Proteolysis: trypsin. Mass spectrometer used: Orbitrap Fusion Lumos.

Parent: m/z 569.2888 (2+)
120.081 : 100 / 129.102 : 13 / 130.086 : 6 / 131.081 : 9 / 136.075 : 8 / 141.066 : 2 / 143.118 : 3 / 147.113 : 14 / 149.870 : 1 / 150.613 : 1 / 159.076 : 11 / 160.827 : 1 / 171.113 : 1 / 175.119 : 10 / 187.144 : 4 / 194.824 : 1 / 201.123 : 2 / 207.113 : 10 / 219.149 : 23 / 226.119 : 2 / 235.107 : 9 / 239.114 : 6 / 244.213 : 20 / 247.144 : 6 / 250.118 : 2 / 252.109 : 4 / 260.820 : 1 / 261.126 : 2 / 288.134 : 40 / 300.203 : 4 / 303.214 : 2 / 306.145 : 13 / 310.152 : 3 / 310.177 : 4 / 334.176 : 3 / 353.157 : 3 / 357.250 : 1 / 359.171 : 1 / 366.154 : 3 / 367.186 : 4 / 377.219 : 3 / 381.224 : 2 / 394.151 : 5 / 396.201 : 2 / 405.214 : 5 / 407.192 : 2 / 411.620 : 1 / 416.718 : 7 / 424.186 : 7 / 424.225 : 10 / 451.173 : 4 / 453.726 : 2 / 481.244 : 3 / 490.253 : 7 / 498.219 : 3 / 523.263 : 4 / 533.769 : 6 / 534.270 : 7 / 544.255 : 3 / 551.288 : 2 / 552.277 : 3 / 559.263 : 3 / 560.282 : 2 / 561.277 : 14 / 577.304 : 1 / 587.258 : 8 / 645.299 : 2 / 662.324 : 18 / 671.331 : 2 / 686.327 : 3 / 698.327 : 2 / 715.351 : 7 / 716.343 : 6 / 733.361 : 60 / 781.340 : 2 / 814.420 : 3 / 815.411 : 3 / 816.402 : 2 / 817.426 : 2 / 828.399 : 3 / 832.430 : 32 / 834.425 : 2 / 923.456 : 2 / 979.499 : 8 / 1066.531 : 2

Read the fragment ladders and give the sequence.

The precursor m/z of 569.2888 at charge 2+ translates to a neutral mass of 1136.563 Da.

From the C-terminus, the y series, with water plus one proton (19.018) as its origin:
y1 147.113: +128.095 = K
y2 310.177: +163.064 = Y
y4 561.277: +251.100 = a gap that fits H + N (order open)
y5 662.324: +101.047 = T
y6 733.361: +71.037 = A
y7 832.430: +99.069 = V
y8 979.499: +147.069 = F
y9 1066.531: +87.032 = S
From the final y ion to the full peptide (MH+): 71.04 = A

We read the b series from the N-terminus, starting from a proton (1.007):
b2 159.076: +158.069 = a gap that fits A + S, or G + T (order open)
b3 306.145: +147.069 = F
b4 405.214: +99.069 = V
b6 577.304: +172.090 = a gap that fits A + T (order open)
b8 828.399: +251.095 = a gap that fits H + N (order open)
MH+ less water exceeds the last b ion by 291.16, corresponding to a gap that fits K + Y (order open)

Reading, N- to C-terminus: ASFVAT(251.095 Da)YK (unresolved stretches are given as masses).

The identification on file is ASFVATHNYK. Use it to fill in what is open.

251.095 Da is HN, whose residues add up to 251.102.
Peptide mass: 1136.561 Da (calculated).

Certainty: near certain
Ion assignments: Imm-F at 120.081, y1-18 at 129.102, y1-17 at 130.086, a2 at 131.081, Imm-Y at 136.075, b2-18 at 141.066, internal-VA-28 at 143.118, y1 at 147.113, b2 at 159.076, internal-VA at 171.113, internal-SF-28 at 207.113, internal-FV-28 at 219.149, internal-SF at 235.107, internal-TH at 239.114, internal-FV at 247.144, internal-HN at 252.109, b3-18 at 288.134, b3 at 306.145, internal-ATH at 310.152, y2 at 310.177, internal-SFV at 334.176, internal-THN at 353.157, y6^2 at 367.186, a4 at 377.219, b4 at 405.214, y3-17 at 407.192, y7^2 at 416.718, y8-18^2 at 481.244, y8^2 at 490.253, y9^2 at 533.769, y9^2 13C at 534.270, y4-17 at 544.255, precursor-18^2 at 560.282, y4 at 561.277, b6 at 577.304, y5-17 at 645.299, y5 at 662.324, y6-18 at 715.351, y6-17 at 716.343, y6 at 733.361, y7-18 at 814.420, y7-17 at 815.411, b8 at 828.399, y7 at 832.430, y8 at 979.499, y9 at 1066.531